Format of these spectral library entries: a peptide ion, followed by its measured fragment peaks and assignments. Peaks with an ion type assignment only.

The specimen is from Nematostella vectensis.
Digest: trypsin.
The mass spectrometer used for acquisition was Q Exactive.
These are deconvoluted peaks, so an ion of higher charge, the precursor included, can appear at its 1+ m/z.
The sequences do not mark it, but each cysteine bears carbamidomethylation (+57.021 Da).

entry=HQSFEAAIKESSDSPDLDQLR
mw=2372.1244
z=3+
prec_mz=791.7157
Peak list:
    (856.45,100) y7
    (943.48,89) y8
    (884.43,82) b8
    (1232.57,77) y11
    (1054.51,69) y19++
    (771.34,68) b7
    (266.12,68) b2
    (1361.61,61) y12
    (644.37,49) y5
    (416.26,41) y3
    (1141.55,31) b10
    (249.10,30) b2-NH3
    (700.30,28) b6
    (175.12,27) y1
    (2236.04,23) y20
    (1430.63,22) b13
    (1145.55,22) y10
    (1058.51,20) y9
    (745.36,20) y13++
    (629.26,16) b5
    (248.11,12) b2-H2O
    (428.73,10) y7++
    (866.40,9) b8-H2O
    (1343.59,7) y12-H2O
Assignment confidence: high

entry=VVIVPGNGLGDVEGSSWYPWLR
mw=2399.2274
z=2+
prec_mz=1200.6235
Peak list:
    (1989.94,100) y18
    (312.23,67) b3
    (199.14,48) b2
    (571.34,33) y4
    (2089.02,18) y19
    (1151.56,18) y9
    (1551.74,13) y13
    (1971.92,12) y18-H2O
    (1280.60,10) y10
    (171.15,9) a2
    (175.12,9) y1
    (734.39,8) y5
    (411.30,8) b4
    (1379.68,8) y11
    (185.17,7) int. VI-CO
    (1721.82,6) y15
    (383.30,6) a4
    (1007.51,6) y7
    (439.23,5) int. PGNGL
    (213.16,4) int. VI
    (228.13,4) int. GLG
    (1664.80,4) y14
    (288.20,2) y2
    (1036.50,2) y19-NH3++
    (1094.53,2) y8
    (326.14,2) int. PGNG
    (554.31,2) y4-NH3
Assignment confidence: high